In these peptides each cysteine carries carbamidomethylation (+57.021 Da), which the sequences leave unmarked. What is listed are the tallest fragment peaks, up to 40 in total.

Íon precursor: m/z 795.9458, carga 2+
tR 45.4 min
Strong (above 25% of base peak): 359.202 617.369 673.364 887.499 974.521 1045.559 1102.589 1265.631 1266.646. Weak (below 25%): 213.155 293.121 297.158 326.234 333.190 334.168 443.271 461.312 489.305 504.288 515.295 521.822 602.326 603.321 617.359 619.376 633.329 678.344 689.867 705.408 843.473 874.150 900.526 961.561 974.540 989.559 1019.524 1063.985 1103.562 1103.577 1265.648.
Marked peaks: y3 +PSR at 359.202, y5 +GV at 515.295, y6 +S at 602.326, y7 +A at 673.364, y9 +TL at 887.499, y10 +S at 974.521, y11 +A at 1045.559, b5 at 617.369, b9 at 989.559, b8-H2O at 900.526, int. IYRA at 504.288
Hits:
1) LIYRASTLASGVPSR - 99%
Modifications: none
Precursor error: -7.5 ppm
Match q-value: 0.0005
Observed mass: 1589.877 Da
Cleavage: one end was not made by the enzyme

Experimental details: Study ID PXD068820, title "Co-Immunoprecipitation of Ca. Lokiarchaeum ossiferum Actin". Sample: Candidatus Lokiarchaeum ossiferum. The sample: material: formaldehyde-crosslinked cell lysate; treatment: anti-Lokiactin antibody pull-down; extract: immunoprecipitation, on-bead digest. Peptides were generated by digestion with trypsin. Spectra from timsTOF HT.